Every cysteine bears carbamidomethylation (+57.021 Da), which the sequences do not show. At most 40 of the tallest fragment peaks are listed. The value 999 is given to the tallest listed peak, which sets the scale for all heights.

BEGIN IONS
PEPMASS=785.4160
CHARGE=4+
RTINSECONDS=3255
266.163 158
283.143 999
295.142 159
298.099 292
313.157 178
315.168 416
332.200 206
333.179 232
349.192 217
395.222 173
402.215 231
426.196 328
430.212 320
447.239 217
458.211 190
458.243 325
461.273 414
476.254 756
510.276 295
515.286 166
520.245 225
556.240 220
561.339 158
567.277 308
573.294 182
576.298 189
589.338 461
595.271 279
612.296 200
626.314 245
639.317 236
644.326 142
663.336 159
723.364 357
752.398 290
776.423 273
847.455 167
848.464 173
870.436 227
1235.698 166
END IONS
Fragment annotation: 333.179 (y3 +EGK); 461.273 (y4 +K); 576.298 (y5 +D); 663.336 (y6 +S); 776.423 (y7 +L); 847.455 (y8 +A); 1235.698 (y11 +KFI); 476.254 (b4); 589.338 (b5 +I); 752.398 (b6 +Y); 315.168 (y3-H2O); 458.243 (b4-H2O); 561.339 (a5); 283.143 (PGQ internal); 332.200 (FIA internal); 426.196 (CHK internal); 430.212 (PGQF internal); 458.211 (PSLC internal); 595.271 (PSLCH internal); 723.364 (PSLCHK internal); 848.464 (y8 isotope)
Interpretation: FAKEIYPGQFQPSLCHKFIALSDKEGK
Match probability: 0.90
Theoretical neutral mass: 3137.6008 Da; Matched intensity: 63%; Cleavages seen: 10 of 26; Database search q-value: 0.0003; Source protein: NAD-dependent protein deacetylase sirtuin-1 (SIRT1, Q96EB6); Position in protein: 312-338

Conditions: Species: Homo sapiens. Experimental condition: material: recombinant Sirt1; treatment: DSBU cross-linking; extract: AspN and trypsin digest. The protease here was trypsin.